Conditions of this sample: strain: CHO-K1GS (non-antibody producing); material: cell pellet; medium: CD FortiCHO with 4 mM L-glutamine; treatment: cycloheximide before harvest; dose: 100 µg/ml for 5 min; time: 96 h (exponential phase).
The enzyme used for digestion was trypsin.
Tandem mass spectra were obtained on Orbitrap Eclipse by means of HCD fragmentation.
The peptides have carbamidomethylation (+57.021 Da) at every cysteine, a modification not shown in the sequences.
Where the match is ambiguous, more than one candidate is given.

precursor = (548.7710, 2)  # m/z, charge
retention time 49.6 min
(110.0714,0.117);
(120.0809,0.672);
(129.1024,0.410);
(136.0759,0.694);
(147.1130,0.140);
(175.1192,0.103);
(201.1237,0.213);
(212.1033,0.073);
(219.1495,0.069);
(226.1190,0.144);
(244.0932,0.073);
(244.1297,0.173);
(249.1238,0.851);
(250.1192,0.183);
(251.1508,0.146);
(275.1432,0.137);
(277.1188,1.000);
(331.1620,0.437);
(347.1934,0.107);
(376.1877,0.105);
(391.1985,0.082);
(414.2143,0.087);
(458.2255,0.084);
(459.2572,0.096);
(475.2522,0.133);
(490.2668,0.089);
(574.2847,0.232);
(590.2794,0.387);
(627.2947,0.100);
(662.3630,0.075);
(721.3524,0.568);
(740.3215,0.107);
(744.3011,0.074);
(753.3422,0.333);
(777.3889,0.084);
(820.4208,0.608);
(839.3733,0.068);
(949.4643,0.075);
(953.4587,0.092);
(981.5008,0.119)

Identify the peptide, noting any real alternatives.
FEVFDKPQS (almost certain)

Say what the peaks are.
120.0809 [imm(F)], 226.1190 [PQ internal], 244.1297 [DK internal], 249.1238 [a2], 277.1188 [b2], 331.1620 [y3], 376.1877 [b3], 459.2572 [y4], 490.2668 [VFDK internal], 574.2847 [y5], 721.3524 [y6], 820.4208 [y7], 949.4643 [y8]
Probable co-eluting peptide: NYLHYSLYDQAEK (3+), giving 147.1130 [y1], 347.1934 [y3], 391.1985 [b3], 475.2522 [y4], 590.2794 [y5], 753.3422 [y6], 953.4587 [y8]